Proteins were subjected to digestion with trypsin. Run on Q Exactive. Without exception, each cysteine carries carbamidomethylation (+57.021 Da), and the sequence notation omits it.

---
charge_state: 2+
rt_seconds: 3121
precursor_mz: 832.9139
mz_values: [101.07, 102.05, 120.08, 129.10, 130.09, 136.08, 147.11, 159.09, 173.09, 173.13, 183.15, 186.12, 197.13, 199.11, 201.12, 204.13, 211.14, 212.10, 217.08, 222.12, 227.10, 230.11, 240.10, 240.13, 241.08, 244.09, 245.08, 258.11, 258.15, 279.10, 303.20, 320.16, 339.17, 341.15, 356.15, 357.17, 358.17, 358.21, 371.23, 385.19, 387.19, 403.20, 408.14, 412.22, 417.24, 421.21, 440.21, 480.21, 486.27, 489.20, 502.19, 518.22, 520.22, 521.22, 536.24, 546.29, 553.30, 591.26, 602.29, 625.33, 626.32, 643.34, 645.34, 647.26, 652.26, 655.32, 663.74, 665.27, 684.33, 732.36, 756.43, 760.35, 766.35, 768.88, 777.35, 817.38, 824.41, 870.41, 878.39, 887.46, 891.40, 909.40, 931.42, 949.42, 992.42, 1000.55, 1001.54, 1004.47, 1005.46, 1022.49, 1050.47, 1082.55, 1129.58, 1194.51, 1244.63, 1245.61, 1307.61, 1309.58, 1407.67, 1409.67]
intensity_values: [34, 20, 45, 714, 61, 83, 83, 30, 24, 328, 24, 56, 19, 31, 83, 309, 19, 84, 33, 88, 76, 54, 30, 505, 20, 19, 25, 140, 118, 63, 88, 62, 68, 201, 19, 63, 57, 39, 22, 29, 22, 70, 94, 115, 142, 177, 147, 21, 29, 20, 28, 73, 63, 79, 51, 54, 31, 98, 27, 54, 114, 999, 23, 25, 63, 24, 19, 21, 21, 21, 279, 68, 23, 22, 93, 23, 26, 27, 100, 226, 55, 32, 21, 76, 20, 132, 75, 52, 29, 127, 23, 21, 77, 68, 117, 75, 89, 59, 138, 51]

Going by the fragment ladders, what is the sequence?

Precursor record: m/z 832.9139 | charge 2+ | neutral mass 1663.813 Da.

Beginning at water plus a proton (19.018), read the y ions from the C-terminus:
y1 147.11: +128.09 = K
y2 204.13: +57.02 = G
y3 303.20: +99.07 = V
y4 417.24: +114.04 = N
y5 546.29: +129.05 = E
y6 643.34: +97.05 = P
y7 756.43: +113.09 = L/I
y8 887.46: +131.03 = M
y9 1000.55: +113.09 = L/I
y10 1129.58: +129.03 = E
y11 1244.63: +115.05 = D
Beyond the last y ion, up to the whole peptide (MH+): 420.19 = residues not identified by this step

Stepping through the b ions from the N-terminus, beginning from a proton (1.007):
b2 258.15: +257.14 = possibly E + K, or R + T (order not shown)
b3 421.21: +163.06 = Y
b4 536.24: +115.03 = D
b5 665.27: +129.03 = E
b7 909.40: +244.13 = possibly F + P, or L/I + M (order not shown)
b8 1022.49: +113.09 = L/I

What the steps support is [257.14 Da]YDELMLPENVGK; they leave the rest open. L = Leu or Ile.

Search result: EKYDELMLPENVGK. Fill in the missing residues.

257.14 = EK (calculated 257.138)
Total: 1663.813 Da calculated, 1663.813 Da from the precursor.

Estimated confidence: 0.99
Explained peaks: 147.11: y1, 204.13: y2, 303.20: y3, 417.24: y4, 546.29: y5, 643.34: y6, 756.43: y7, 887.46: y8, 1000.55: y9, 1129.58: y10, 1244.63: y11, 1407.67: y12, 258.15: b2, 421.21: b3, 536.24: b4, 665.27: b5, 909.40: b7, 1022.49: b8, 129.10: y1-H2O, 130.09: y1-NH3, 186.12: y2-H2O, 625.33: y6-H2O, 626.32: y6-NH3, 240.13: b2-H2O, 403.20: b3-H2O, 518.22: b4-H2O, 647.26: b5-H2O, 760.35: b6-H2O, 1004.47: b8-H2O, 1005.46: b8-NH3, 102.05: a1, 824.41: precursor-NH3++, 183.15: LP-CO internal, 199.11: PE-CO internal, 211.14: LP internal, 217.08: DE-CO internal, 227.10: PE internal, 244.09: EN internal, 245.08: DE internal, 279.10: YD internal, 341.15: PEN internal, 408.14: YDE internal, 440.21: PENV internal, 489.20: DELM internal, 521.22: YDEL internal, 136.08: immonium Y